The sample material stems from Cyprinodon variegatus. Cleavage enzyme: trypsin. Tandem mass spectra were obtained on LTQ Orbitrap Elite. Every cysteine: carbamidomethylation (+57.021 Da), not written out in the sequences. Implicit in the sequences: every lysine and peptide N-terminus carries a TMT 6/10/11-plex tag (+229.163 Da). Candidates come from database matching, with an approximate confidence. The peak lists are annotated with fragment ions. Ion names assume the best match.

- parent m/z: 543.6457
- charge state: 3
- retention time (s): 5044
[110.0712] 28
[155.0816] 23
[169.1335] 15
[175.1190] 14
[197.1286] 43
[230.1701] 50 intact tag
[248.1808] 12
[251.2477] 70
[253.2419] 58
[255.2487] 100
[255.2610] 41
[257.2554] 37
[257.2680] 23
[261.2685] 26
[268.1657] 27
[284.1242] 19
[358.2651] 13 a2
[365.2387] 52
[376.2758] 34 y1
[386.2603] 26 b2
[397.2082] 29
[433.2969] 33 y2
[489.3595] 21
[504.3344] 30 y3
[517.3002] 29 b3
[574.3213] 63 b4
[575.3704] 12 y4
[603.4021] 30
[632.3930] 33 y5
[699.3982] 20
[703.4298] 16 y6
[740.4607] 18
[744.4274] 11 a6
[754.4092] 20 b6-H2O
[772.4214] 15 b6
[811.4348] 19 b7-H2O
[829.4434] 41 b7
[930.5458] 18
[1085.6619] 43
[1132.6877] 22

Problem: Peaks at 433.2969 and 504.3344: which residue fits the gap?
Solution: The gap is 71.0375, which matches alanine (A), residue mass 71.0371.

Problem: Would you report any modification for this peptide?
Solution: Nope.

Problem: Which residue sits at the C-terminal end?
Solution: Residue: lysine (K).

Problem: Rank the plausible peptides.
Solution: GVMGPTGPAGAAGK
How sure: confident
Next best: n/a

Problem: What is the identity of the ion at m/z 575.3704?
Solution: The m/z 575.3704 peak is y4, meaning the last 4 residues (AAGK), charge 1+.

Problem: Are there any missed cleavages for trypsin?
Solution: No missed sites.